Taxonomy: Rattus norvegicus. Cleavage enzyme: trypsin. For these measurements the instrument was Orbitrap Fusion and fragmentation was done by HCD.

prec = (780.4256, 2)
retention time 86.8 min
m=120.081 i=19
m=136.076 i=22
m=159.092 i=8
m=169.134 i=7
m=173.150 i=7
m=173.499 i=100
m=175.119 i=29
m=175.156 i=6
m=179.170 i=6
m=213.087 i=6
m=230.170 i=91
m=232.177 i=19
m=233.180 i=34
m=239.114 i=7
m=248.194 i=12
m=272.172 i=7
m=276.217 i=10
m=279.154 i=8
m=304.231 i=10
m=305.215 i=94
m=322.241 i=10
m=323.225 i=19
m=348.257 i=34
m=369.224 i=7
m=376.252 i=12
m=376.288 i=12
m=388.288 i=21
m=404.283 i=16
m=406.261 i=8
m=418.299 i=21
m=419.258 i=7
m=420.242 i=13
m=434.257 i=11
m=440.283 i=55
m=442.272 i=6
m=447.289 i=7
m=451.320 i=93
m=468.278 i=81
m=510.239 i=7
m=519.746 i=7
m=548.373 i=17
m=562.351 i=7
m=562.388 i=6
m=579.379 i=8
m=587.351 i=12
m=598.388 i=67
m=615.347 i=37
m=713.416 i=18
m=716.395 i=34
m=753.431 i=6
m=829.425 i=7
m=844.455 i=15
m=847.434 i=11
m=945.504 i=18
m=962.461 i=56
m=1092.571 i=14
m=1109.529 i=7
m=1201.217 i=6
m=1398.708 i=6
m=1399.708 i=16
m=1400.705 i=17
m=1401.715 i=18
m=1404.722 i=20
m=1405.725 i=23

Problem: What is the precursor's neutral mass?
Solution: In daltons, 1558.837, from (m/z − 1.00728) × 2.

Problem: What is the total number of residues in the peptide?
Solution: It contains 7 residues.

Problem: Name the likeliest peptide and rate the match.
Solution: {"[TMTpro]-YFTMDFK[TMTpro]": "high, 99%"}

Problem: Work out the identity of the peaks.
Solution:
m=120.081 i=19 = imm. F
m=136.076 i=22 = imm. Y
m=159.092 i=8 = none
m=169.134 i=7 = none
m=173.150 i=7 = none
m=173.499 i=100 = none
m=175.119 i=29 = none
m=175.156 i=6 = none
m=179.170 i=6 = none
m=213.087 i=6 = none
m=230.170 i=91 = none
m=232.177 i=19 = none
m=233.180 i=34 = none
m=239.114 i=7 = none
m=248.194 i=12 = none
m=272.172 i=7 = none
m=276.217 i=10 = none
m=279.154 i=8 = none
m=304.231 i=10 = none
m=305.215 i=94 = tag ion
m=322.241 i=10 = none
m=323.225 i=19 = none
m=348.257 i=34 = none
m=369.224 i=7 = none
m=376.252 i=12 = none
m=376.288 i=12 = none
m=388.288 i=21 = none
m=404.283 i=16 = none
m=406.261 i=8 = none
m=418.299 i=21 = none
m=419.258 i=7 = none
m=420.242 i=13 = none
m=434.257 i=11 = none
m=440.283 i=55 = a1
m=442.272 i=6 = none
m=447.289 i=7 = none
m=451.320 i=93 = y1
m=468.278 i=81 = b1
m=510.239 i=7 = none
m=519.746 i=7 = none
m=548.373 i=17 = none
m=562.351 i=7 = none
m=562.388 i=6 = none
m=579.379 i=8 = none
m=587.351 i=12 = a2
m=598.388 i=67 = y2
m=615.347 i=37 = b2
m=713.416 i=18 = y3
m=716.395 i=34 = b3
m=753.431 i=6 = none
m=829.425 i=7 = b4-18
m=844.455 i=15 = y4
m=847.434 i=11 = b4
m=945.504 i=18 = y5
m=962.461 i=56 = b5
m=1092.571 i=14 = y6
m=1109.529 i=7 = b6
m=1201.217 i=6 = none
m=1398.708 i=6 = none
m=1399.708 i=16 = none
m=1400.705 i=17 = none
m=1401.715 i=18 = none
m=1404.722 i=20 = none
m=1405.725 i=23 = none

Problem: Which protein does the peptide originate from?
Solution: Pituitary adenylate cyclase-activating polypeptide type I receptor (Adcyap1r1, P32215), residues 478 to 484.

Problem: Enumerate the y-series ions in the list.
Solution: y1, y2, y3, y4, y5 and y6.

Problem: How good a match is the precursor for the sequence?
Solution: Calculated m/z: 780.4248; error: +1.0 ppm.

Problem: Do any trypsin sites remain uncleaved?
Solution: Count: 0.